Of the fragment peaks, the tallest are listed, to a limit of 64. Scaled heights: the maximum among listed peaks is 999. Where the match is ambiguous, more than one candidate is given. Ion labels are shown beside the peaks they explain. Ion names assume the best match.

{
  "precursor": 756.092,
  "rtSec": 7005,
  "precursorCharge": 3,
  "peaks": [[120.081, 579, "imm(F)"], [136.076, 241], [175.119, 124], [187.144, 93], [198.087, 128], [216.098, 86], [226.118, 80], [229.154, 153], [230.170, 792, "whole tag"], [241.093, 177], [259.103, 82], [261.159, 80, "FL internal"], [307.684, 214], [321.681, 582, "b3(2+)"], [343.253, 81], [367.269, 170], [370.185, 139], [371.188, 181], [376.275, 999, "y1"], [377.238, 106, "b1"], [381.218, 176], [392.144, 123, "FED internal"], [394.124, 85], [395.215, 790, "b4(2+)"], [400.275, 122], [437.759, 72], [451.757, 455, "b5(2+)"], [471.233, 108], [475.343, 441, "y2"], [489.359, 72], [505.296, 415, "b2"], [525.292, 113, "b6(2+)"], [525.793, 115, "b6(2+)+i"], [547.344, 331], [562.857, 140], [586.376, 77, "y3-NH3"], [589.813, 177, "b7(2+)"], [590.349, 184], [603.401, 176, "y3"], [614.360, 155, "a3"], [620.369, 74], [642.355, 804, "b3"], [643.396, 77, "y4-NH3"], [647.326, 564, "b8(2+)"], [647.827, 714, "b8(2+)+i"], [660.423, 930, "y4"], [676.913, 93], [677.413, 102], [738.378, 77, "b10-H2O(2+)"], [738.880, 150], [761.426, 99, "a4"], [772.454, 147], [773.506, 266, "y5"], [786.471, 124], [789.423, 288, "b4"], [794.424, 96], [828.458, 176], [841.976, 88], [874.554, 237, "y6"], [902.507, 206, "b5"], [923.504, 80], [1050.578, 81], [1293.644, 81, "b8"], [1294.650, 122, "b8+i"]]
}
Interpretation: (tmt)-FQHFLFEDVTLGQVK(tmt)
Est. probability: 99%
Modifications: a TMT 6/10/11-plex tag on the N-terminus and a TMT 6/10/11-plex tag on K15 | Theoretical neutral mass: 2265.2563 Da | Explained intensity: 70% | Bond coverage: 14 of 14 | Residues whose order the peaks leave open: none

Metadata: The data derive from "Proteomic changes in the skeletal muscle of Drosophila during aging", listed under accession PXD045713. Sample: Drosophila melanogaster. Recorded for this sample: run type: fraction series; strain: w1118; material: thorax (skeletal muscle), male; mixed conditions: age 1 week and 8 weeks; fraction: 9. The digesting enzyme was trypsin. Setup: Orbitrap Fusion, HCD.